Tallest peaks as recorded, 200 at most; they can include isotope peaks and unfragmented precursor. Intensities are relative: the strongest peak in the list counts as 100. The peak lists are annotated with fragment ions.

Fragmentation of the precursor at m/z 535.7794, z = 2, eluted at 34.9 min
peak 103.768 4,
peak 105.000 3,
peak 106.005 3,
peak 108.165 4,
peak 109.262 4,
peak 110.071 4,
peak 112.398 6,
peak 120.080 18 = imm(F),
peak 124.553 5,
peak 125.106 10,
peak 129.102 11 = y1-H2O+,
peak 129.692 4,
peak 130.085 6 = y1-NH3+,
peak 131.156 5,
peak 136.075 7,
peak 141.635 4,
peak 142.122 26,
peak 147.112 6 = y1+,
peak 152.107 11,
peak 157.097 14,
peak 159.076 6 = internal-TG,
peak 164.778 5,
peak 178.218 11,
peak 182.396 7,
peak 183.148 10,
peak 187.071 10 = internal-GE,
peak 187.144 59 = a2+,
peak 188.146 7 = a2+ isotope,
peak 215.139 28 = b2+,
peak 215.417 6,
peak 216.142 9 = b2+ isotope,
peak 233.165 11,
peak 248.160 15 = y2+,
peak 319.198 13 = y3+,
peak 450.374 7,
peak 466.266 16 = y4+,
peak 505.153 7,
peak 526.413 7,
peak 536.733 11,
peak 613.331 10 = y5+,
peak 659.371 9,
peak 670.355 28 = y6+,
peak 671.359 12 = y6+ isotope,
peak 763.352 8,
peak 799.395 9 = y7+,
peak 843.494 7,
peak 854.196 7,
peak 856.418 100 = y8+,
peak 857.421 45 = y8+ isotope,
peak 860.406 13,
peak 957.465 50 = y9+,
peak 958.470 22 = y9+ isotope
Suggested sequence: LTGEGFFATK [0.99]
Modified residues: none; Molecular formula: C50H75N11O15; Theoretical neutral mass: 1069.5444 Da; Precursor error: -0.2 ppm; Observed mass: 1069.544 Da; Residues the ladder does not order: none

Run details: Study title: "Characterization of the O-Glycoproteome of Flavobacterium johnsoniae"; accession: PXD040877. Source organism: Flavobacterium johnsoniae UW101. Sample details: strain: UW101; extract: SDS-PAGE gel bands, trypsin digest. Cleavage enzyme: trypsin. Recorded on Orbitrap Fusion Lumos.